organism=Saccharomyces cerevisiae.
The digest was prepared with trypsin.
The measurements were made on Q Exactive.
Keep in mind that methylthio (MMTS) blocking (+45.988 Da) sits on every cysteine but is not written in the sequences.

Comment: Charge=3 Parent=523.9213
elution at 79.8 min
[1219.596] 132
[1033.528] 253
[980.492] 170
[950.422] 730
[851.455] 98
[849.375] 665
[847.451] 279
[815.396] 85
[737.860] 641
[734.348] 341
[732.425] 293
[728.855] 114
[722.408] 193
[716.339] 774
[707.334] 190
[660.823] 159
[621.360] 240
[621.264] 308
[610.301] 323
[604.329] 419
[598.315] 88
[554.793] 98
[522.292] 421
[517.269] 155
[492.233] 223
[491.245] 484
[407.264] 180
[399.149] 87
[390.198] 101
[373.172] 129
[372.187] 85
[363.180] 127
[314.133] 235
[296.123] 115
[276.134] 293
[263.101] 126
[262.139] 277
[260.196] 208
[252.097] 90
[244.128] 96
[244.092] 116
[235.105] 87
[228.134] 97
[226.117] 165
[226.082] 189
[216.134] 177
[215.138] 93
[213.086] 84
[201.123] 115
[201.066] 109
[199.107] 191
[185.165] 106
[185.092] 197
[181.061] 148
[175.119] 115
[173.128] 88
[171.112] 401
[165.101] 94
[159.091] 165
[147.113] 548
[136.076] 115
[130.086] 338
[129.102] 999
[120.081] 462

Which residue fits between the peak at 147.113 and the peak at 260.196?
Subtraction gives 113.083, which matches the residue mass of leucine or isoleucine (L/I) (113.084).

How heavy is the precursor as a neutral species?
1568.742 Da, calculated as (m/z − 1.00728) × 3.

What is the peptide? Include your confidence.
ENMSKEETVDFIK
Est. probability: 99%
Alternatives: nothing close

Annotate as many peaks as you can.
147.113,y1
260.196,y2
407.264,y3
522.292,y4
621.360,y5
722.408,y6
851.455,y7
980.492,y8
554.793,y9^2+
598.315,y10^2+
244.092,b2
129.102,y1-18
130.086,y1-17
604.329,y5-17
226.082,b2-18
120.081,imm. F

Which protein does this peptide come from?
Proteasome subunit beta type-1 (PRE3, P38624), residues 163 to 175.

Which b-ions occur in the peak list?
b2.